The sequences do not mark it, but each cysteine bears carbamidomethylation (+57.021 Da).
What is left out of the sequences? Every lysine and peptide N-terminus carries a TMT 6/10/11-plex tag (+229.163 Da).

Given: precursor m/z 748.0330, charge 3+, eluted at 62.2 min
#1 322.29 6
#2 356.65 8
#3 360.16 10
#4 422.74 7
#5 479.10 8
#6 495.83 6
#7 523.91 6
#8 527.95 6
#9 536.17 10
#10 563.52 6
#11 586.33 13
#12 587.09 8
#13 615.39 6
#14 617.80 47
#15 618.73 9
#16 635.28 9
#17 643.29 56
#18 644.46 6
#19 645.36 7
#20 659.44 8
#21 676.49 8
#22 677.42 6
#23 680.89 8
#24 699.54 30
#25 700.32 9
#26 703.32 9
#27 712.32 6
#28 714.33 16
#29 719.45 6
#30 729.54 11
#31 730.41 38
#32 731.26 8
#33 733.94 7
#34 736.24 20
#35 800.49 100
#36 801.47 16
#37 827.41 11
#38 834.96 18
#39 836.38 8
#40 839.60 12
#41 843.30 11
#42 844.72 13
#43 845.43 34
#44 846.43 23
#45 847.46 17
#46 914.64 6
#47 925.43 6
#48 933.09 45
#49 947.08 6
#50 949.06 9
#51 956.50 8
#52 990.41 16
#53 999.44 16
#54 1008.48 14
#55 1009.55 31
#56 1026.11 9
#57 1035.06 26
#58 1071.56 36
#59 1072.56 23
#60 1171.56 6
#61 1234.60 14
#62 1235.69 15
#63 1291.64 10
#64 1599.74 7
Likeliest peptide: QELNELDYYDSPSVNAR [99%]
Modified residues: only the fixed ones
Molecular formula: C94[13C]4H149N24[15N]O35
Theoretical neutral mass: 2241.0752 Da
Cleavages seen: 10 of 16
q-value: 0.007
From protein: Alpha-actinin-1 (ACTN1, P12814)
Observed mass: 2241.077 Da
Order taken from the database: Q1-N4, P12-V14, A16-R17
Peak assignments:
360.16 y3
643.29 y6
322.29 y6^2
730.41 y7
845.43 y8
1008.48 y9
1171.56 y10
586.33 y10^2
714.33 b4
843.30 b5
956.50 b6
1071.56 b7
1234.60 b8
617.80 b8^2
699.54 b9^2
1599.74 b11
800.49 b11^2
999.44 b15^2
712.32 y7-H2O
827.41 y8-H2O
495.83 y9-H2O^2
933.09 b14-H2O^2
635.28 y11-NH3^2 or y11-H2O^2
644.46 y6 13C
731.26 y7 13C
846.43 y8 13C
1072.56 b7 13C

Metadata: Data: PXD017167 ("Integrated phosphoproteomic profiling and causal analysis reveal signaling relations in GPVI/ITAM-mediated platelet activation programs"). Sample origin: Homo sapiens. The study maps phosphorylation signaling events during GPVI/ITAM-mediated stimulation of human platelets using a TMT-based phosphoproteomics workflow with causal inference analysis. Washed platelets from healthy donors were stimulated with the GPVI agonist CRP-XL under two conditions (with or without secondary-mediator inhibitors, both with Integrilin), and the multiplexed samples were enriched for phosphotyrosine peptides and then for phosphopeptides with TiO2. Platelet lysis in deoxycholate, trypsin digestion, anti-pTyr immunoaffinity enrichment then TiO2 phosphopeptide enrichment, TMT 10-plex labeling, 2D reversed-phase LC-MS/MS (SPS-MS3) on Orbitrap Fusion. Sample details: material: washed platelets; clinical group: healthy; extract: phosphotyrosine immunoaffinity enriched peptides. Enzyme used for proteolysis: trypsin. The fragments were produced by CID. Fragment m/z values are accurate only to about 0.5.